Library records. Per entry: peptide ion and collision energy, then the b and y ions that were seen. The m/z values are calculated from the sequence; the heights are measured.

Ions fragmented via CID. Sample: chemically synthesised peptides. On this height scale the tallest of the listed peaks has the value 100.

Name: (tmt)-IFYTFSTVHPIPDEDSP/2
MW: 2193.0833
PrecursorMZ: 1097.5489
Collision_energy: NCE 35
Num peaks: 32
343.254 6 b1
447.172 4 y4
490.323 11 b2
553.262 2 y10++
603.786 20 y11++
653.386 5 b3
659.252 35 y6
663.358 10 b9++
711.885 4 b10++
720.836 7 y13++
754.434 26 b4
768.427 30 b11++
772.336 6 y7
816.953 2 b12++
852.891 8 y15++
869.389 29 y8
874.466 43 b13++
901.502 8 b5
926.425 19 y16++
938.988 20 b14++
988.534 17 b6
996.501 100 b15++
1006.448 6 y9
1040.017 66 b16++
1188.650 24 b8
1206.564 2 y11
1293.596 3 y12
1325.709 50 b9
1422.762 3 b10
1440.664 2 y13
1535.846 23 b11
1851.844 6 y16

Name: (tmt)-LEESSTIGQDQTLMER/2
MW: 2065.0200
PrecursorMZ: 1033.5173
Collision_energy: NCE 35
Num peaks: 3
777.392 100 y6
876.451 50 b6
1289.642 50 b10

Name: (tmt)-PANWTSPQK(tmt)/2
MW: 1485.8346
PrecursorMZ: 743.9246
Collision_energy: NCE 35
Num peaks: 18
344.713 2 y4++
376.276 47 y1
398.260 17 b2
488.277 3 y6++
504.334 9 y2
512.303 44 b3
545.298 2 y7++
601.387 100 y3
688.419 73 y4
698.382 59 b4
789.467 61 y5
799.430 62 b5
886.462 58 b6
975.546 32 y6
983.515 3 b7
1089.589 27 y7
1111.573 23 b8
1160.626 6 y8

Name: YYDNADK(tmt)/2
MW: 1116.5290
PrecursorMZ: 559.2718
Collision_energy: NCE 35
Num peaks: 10
327.134 22 b2
376.276 42 y1
396.208 8 y5++
442.161 17 b3
477.740 12 y6++
491.303 100 y2
627.241 38 b5
676.383 24 y4
742.268 12 b6
791.410 77 y5

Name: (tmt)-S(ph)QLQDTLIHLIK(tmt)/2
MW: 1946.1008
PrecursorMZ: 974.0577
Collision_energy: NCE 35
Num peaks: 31
376.276 53 y1
397.169 9 b1
483.339 1 y6++
489.360 30 y2
525.227 4 b2
533.863 1 y7++
591.376 2 y8++
602.444 33 y3
638.311 11 b3
655.406 3 y9++
673.339 6 b9++
711.948 25 y10++
729.881 12 b10++
739.503 67 y4
766.370 20 b4
775.977 6 y11++
786.423 100 b11++
852.587 26 y5
881.397 73 b5
965.671 11 y6
982.444 4 b6
1066.719 82 y7
1095.528 7 b7
1181.745 25 y8
1208.613 30 b8
1309.804 14 y9
1345.672 11 b9
1422.888 10 y10
1458.755 9 b10
1550.947 9 y11
1571.840 22 b11

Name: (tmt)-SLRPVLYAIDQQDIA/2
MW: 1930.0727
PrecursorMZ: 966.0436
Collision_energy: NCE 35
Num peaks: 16
565.350 2 b8++
586.387 2 b3
621.892 2 b9++
679.406 28 b10++
743.435 5 b11++
782.509 2 b5
807.946 8 y14++
864.978 100 b13++
873.431 1 y8
895.593 4 b6
921.520 32 b14++
1058.656 3 b7
1129.693 3 b8
1242.777 6 b9
1357.804 9 b10
1485.863 2 b11

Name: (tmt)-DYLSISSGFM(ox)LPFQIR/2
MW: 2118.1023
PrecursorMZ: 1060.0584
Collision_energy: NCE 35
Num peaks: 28
345.197 39 b1
416.262 3 y3
508.260 48 b2
563.330 6 y4
621.345 71 b3
649.832 3 y11++
660.383 100 y5
708.377 68 b4
773.467 35 y6
821.461 68 b5
908.493 52 b6
920.502 19 y7
995.525 35 b7
1052.546 32 b8
1067.571 6 y8
1124.592 29 y9
1199.615 29 b9
1211.624 35 y10
1298.656 94 y11
1346.650 26 b10
1411.740 26 y12
1459.734 61 b11
1498.772 58 y13
1611.856 23 y14
1703.855 6 b13
1774.920 23 y15
1831.914 6 b14
1944.998 13 b15

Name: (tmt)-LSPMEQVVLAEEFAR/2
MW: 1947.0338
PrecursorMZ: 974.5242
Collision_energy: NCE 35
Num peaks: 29
343.254 39 b1
393.224 15 y3
430.286 61 b2
522.267 30 y4
527.339 2 b3
645.838 4 y11++
651.310 14 y5
658.380 21 b4
722.347 36 y6
759.885 13 y13++
787.422 50 b5
803.401 13 y14++
835.431 42 y7
915.481 45 b6
934.499 43 y8
1014.549 44 b7
1033.568 26 y9
1113.618 58 b8
1161.626 42 y10
1226.702 33 b9
1290.669 18 y11
1297.739 19 b10
1421.709 7 y12
1426.781 23 b11
1518.762 100 y13
1555.824 13 b12
1605.794 69 y14
1702.892 6 b13
1773.929 11 b14

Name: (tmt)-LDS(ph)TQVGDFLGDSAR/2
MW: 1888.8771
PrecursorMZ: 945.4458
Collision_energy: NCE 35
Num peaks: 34
333.188 27 y3
343.254 9 b1
383.198 2 y7++
440.712 2 y8++
448.215 7 y4
458.281 41 b2
469.222 27 y9++
505.237 19 y5
518.757 6 y10++
582.786 4 y11++
618.321 15 y6
625.280 6 b3
633.310 12 y12++
716.809 15 y13++
726.327 12 b4
765.389 100 y7
774.322 16 y14++
854.386 21 b5
880.416 48 y8
937.437 12 y9
953.454 16 b6
1010.476 17 b7
1036.506 25 y10
1125.503 41 b8
1164.564 17 y11
1265.612 26 y12
1272.571 11 b9
1385.655 12 b10
1432.610 18 y13
1442.677 4 b11
1547.637 5 y14
1557.703 16 b12
1644.736 3 b13
1715.773 9 b14

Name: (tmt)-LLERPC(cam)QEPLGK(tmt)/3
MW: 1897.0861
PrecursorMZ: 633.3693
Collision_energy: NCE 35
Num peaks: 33
188.642 2 y1++
273.694 2 y3++
322.221 6 y4++
343.254 15 b1
371.245 15 b4++
376.276 14 y1
386.742 1 y5++
419.771 3 b5++
433.297 36 y2
450.771 1 y6++
456.338 10 b2
499.786 5 b6++
530.787 2 y7++
546.381 21 y3
563.816 35 b7++
579.313 23 y8++
585.381 21 b3
628.337 26 b8++
643.434 100 y4
657.364 19 y9++
676.863 3 b9++
721.885 6 y10++
733.405 14 b10++
741.482 9 b4
761.916 11 b11++
772.477 11 y5
778.427 54 y11++
838.535 2 b5
900.535 2 y6
1126.624 1 b7
1157.619 14 y8
1255.667 5 b8
1465.803 3 b10

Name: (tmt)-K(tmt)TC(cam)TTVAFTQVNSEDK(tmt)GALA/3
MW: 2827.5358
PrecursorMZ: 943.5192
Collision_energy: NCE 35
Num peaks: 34
525.805 13 b5++
575.339 24 b6++
587.428 5 b1
610.857 34 b7++
680.867 3 y11++
684.391 50 b8++
688.456 18 y5
731.391 3 y12++
734.915 42 b9++
798.945 95 b10++
803.482 18 y6
804.925 8 y13++
840.444 5 y14++
848.506 100 b3
889.978 11 y15++
905.500 42 b12++
932.525 11 y7
949.554 3 b4
1013.538 21 b14++
1019.557 21 y8
1050.602 3 b5
1071.041 29 y18++
1133.600 50 y9
1149.670 11 b6
1220.707 13 b7
1232.668 21 y10
1249.680 8 b16++
1313.709 8 b18++
1360.727 5 y11
1367.776 11 b8
1370.251 3 b19++
1461.775 8 y12
1468.823 5 b9
1608.843 3 y13